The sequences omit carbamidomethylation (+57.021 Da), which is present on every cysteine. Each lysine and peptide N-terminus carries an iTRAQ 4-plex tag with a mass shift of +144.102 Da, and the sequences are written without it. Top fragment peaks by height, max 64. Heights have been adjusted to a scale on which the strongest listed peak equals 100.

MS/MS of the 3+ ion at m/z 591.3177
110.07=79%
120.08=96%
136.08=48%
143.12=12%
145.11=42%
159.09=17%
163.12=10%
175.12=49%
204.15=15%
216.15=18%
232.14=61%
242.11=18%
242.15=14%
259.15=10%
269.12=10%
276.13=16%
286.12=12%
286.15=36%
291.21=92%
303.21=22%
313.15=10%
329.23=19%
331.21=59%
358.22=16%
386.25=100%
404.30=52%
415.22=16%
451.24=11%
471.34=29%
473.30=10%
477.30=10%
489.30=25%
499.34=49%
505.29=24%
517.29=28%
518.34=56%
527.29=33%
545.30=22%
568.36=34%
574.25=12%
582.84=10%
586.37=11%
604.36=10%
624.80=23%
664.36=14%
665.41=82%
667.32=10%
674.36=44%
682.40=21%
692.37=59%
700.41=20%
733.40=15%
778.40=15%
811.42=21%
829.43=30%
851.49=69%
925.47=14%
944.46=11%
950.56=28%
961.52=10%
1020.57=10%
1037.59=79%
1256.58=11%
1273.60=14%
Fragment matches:
m/z 120.08: F immonium
m/z 136.08: Y immonium
m/z 145.11: tag ion
m/z 242.15: int(ALG)
m/z 291.21: y1+
m/z 329.23: b2+
m/z 471.34: a4+
m/z 499.34: b4+
m/z 568.36: b5-H2O+
m/z 586.37: b5+
m/z 664.36: y4-H2O+
m/z 1256.58: y9-NH3+
m/z 1273.60: y9+
What it could be:
1) LALGSFVEEYNNK [85%]
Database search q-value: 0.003
Source protein: DDB1- and CUL4-associated factor 7 (Dcaf7, P61963)
Stretches of unproven order: L1-A2, L3-G4, F6-N12

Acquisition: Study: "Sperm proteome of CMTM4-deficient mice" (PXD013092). Sample species: Mus musculus. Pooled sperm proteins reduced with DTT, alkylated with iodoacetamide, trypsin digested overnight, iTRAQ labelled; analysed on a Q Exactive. For digestion, trypsin was used. Instrument for these spectra: Q Exactive.